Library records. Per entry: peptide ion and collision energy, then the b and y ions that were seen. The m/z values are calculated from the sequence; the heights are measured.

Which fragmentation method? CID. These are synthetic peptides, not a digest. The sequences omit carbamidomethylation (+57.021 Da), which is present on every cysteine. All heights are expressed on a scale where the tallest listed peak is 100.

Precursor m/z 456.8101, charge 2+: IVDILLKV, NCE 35
700.460 (100%) y6 | 213.160 (33%) b2 | 398.271 (30%) b7++ | 667.439 (26%) b6 |
795.534 (16%) b7 | 554.355 (11%) b5 | 359.265 (10%) y3 | 472.349 (10%) y4 |
441.271 (9%) b4 | 246.181 (8%) y2 | 585.433 (8%) y5 | 328.187 (7%) b3 |
799.529 (7%) y7 | 400.268 (3%) y7++ | 350.734 (2%) y6++

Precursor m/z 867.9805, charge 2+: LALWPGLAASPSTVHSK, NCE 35
1251.669 (100%) y13 | 626.338 (31%) y13++ | 719.378 (21%) y14++ | 755.405 (21%) y7 |
484.292 (20%) b4 | 842.437 (18%) y8 | 913.474 (18%) y9 | 984.511 (17%) y10 |
751.450 (8%) b7 | 822.487 (8%) b8 | 371.204 (7%) y3 | 794.928 (7%) b16++ |
1154.616 (7%) y12 | 980.556 (6%) b10 | 893.524 (5%) b9 | 298.213 (4%) b3 |
811.438 (4%) y16++ | 1097.595 (4%) y11 | 638.366 (3%) b6 | 775.920 (3%) y15++ |
1364.757 (3%) b14 | 1501.816 (3%) b15 | 549.301 (2%) y11++ | 571.320 (2%) y5 |
581.345 (2%) b5 | 1437.749 (2%) y14

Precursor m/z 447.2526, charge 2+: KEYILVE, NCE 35
746.445 (100%) b6 | 647.376 (34%) b5 | 148.060 (33%) y1 | 247.129 (25%) y2 |
373.726 (17%) b6++ | 360.213 (10%) y3 | 534.292 (10%) b4 | 421.208 (2%) b3 |
473.297 (2%) y4 | 636.360 (2%) y5

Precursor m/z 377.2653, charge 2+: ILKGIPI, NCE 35
527.355 (100%) y5 | 229.155 (60%) y2 | 525.376 (55%) b5 | 227.175 (38%) b2 |
311.718 (27%) b6++ | 640.439 (15%) y6 | 622.429 (9%) b6 | 264.181 (8%) y5++ |
355.270 (6%) b3 | 320.723 (4%) y6++ | 132.102 (2%) y1 | 412.292 (1%) b4

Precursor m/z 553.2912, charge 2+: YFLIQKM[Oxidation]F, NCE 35
795.443 (100%) y6 | 311.139 (67%) b2 | 424.223 (64%) b3 | 682.359 (62%) y5 |
569.275 (42%) y4 | 470.752 (38%) b7++ | 537.307 (28%) b4 | 441.217 (25%) y3 |
793.461 (24%) b6 | 665.366 (14%) b5 | 940.496 (14%) b7 | 313.122 (11%) y2 |
471.760 (11%) y7++ | 398.225 (8%) y6++ | 942.512 (4%) y7 | 166.086 (3%) y1 |
397.234 (3%) b6++

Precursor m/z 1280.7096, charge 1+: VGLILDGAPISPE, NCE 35
1036.604 (100%) b11 | 1133.656 (59%) b12 | 542.282 (58%) y5 | 739.435 (55%) b8 |
949.572 (49%) b10 | 898.452 (11%) y9 | 670.341 (8%) y7 | 836.488 (7%) b9 |
785.368 (5%) y8 | 611.376 (4%) b6 | 613.319 (4%) y6 | 1011.536 (4%) y10 |
668.398 (3%) b7 | 496.349 (2%) b5 | 1124.620 (2%) y11

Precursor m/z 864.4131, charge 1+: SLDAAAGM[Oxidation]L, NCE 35
733.319 (100%) b8 | 664.297 (30%) y7 | 407.196 (28%) y4 | 529.262 (26%) b6 |
478.233 (24%) y5 | 586.283 (22%) b7 | 549.270 (15%) y6 | 336.159 (7%) y3 |
458.225 (7%) b5 | 279.137 (5%) y2 | 387.187 (4%) b4

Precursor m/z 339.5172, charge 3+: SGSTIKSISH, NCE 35
436.745 (100%) y8++ | 465.256 (54%) y9++ | 145.061 (15%) b2 | 443.225 (14%) y4 |
393.229 (12%) y7++ | 156.077 (10%) y1 | 333.140 (10%) b4 | 222.116 (5%) y4++ |
243.109 (5%) y2 | 286.164 (5%) y5++ | 331.179 (3%) b7++ | 446.225 (3%) b5 |
232.093 (2%) b3 | 287.663 (2%) b6++ | 356.193 (2%) y3

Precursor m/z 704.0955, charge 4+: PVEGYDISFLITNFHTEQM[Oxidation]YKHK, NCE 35
790.370 (100%) y12++ | 846.912 (90%) y13++ | 903.454 (86%) y14++ | 867.430 (65%) b15++ |
873.085 (47%) y21+++ | 976.988 (43%) y15++ | 1020.504 (40%) y16++ | 1008.467 (36%) b9 |
651.661 (29%) y15+++ | 739.846 (29%) y11++ | 680.672 (26%) y16+++ | 861.399 (26%) b8 |
661.283 (25%) b6 | 682.824 (25%) y10++ | 1121.551 (18%) b10 | 602.638 (17%) y14+++ |
774.367 (15%) b7 | 844.070 (15%) b21+++ | 564.944 (14%) y13+++ | 982.475 (10%) b17++ |
756.709 (8%) y18+++ | 830.070 (8%) y20+++ | 906.107 (8%) y22+++ | 609.290 (7%) y9++ |
326.171 (6%) b3 | 425.716 (6%) y6++ | 540.761 (6%) y8++ | 546.256 (6%) b5 |
811.063 (6%) y19+++ | 527.249 (4%) y12+++ | 722.365 (4%) y5 | 889.756 (4%) b22+++ |
1234.635 (4%) b11 | 284.172 (3%) y2 | 361.686 (3%) y5++ | 575.330 (3%) y4 |
718.366 (3%) y17+++ | 850.424 (3%) y6 | 1077.046 (3%) y17++ | 1134.560 (3%) y18++ |
1201.554 (3%) b20++ | 490.237 (1%) y7++ | 917.954 (1%) b16++ | 1046.505 (1%) b18++

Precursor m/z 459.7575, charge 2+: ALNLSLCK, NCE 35
734.387 (100%) y6 | 507.260 (57%) y4 | 620.344 (28%) y5 | 185.128 (24%) b2 |
299.171 (22%) b3 | 412.255 (20%) b4 | 420.228 (14%) y3 | 367.697 (13%) y6++ |
307.143 (8%) y2 | 424.239 (7%) y7++ | 772.402 (7%) b7 | 499.287 (6%) b5 |
147.113 (4%) y1 | 612.372 (2%) b6

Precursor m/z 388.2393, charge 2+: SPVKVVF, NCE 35
610.392 (100%) b6 | 344.723 (72%) y6++ | 166.086 (65%) y1 | 591.386 (48%) y5 |
492.318 (18%) y4 | 185.092 (16%) b2 | 284.160 (11%) b3 | 511.324 (11%) b5 |
265.155 (8%) y2 | 305.700 (8%) b6++ | 296.197 (6%) y5++ | 412.255 (3%) b4 |
688.439 (3%) y6 | 364.223 (2%) y3

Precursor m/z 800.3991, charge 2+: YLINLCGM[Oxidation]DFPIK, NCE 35
983.432 (100%) y8 | 1210.559 (71%) y10 | 1096.517 (51%) y9 | 504.318 (42%) y4 |
823.402 (41%) y7 | 357.250 (38%) y3 | 662.325 (35%) y11++ | 1243.549 (26%) b10 |
617.366 (22%) b5 | 277.155 (17%) b2 | 1323.644 (17%) y11 | 777.396 (15%) b6 |
1453.685 (14%) b12 | 619.345 (11%) y5 | 390.239 (8%) b3 | 605.783 (7%) y10++ |
766.380 (7%) y6 | 718.867 (4%) y12++ | 981.453 (4%) b8 | 548.762 (3%) y9++ |
1436.728 (3%) y12 | 260.197 (1%) y2 | 834.418 (1%) b7 | 1340.601 (1%) b11

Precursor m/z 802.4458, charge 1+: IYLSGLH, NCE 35
534.292 (100%) b5 | 647.376 (79%) b6 | 526.298 (53%) y5 | 413.214 (42%) y4 |
326.182 (27%) y3 | 689.362 (16%) y6 | 269.161 (8%) y2 | 277.155 (4%) b2 |
390.239 (4%) b3 | 477.271 (2%) b4